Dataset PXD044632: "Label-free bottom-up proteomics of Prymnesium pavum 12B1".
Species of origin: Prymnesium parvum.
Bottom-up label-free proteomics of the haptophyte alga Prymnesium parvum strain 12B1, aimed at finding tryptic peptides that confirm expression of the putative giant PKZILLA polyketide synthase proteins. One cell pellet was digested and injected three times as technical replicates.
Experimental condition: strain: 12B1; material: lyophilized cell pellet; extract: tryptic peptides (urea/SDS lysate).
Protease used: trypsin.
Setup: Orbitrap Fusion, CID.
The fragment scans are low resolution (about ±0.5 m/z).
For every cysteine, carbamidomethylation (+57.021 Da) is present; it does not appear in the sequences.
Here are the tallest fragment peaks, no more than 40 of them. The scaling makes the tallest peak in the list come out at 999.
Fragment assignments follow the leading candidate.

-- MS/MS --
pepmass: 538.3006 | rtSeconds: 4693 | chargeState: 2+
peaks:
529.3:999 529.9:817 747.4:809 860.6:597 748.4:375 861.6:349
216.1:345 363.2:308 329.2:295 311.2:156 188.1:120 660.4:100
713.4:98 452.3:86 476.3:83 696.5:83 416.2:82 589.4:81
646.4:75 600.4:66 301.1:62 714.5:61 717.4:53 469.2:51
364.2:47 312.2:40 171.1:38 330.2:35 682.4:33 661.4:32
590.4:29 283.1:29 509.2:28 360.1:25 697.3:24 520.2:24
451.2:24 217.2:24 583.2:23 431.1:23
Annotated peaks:
363.2  y3 +SEK
476.3  y4 +L
589.4  y5 +I
660.4  y6 +A
747.4  y7 +S
860.6  y8 +I
216.1  b2 +NT
329.2  b3 +I
416.2  b4 +S
600.4  b6 +AI
713.4  b7 +L
311.2  b3-H2O
469.2  b5-H2O
696.5  b7-NH3
188.1  a2
301.1  a3
529.3  precursor-H2O++
364.2  y3 isotope
590.4  y5 isotope
661.4  y6 isotope
697.3  b7-NH3 isotope
748.4  y7 isotope
861.6  y8 isotope
Candidate: NTISAILSEK
How sure: almost certain
Error: -5.1 ppm | Matched intensity: 78% | Bonds covered: 6 of 9 | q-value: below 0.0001 | Protein match: ATP-dependent Clp protease proteolytic subunit (AB1Y20_019818, A0AB34JVQ2) | Residues: 198-207 | Species: Prymnesium parvum | Observed mass: 1074.587 Da | Order not shown by the fragments: N1-T2, S8-K10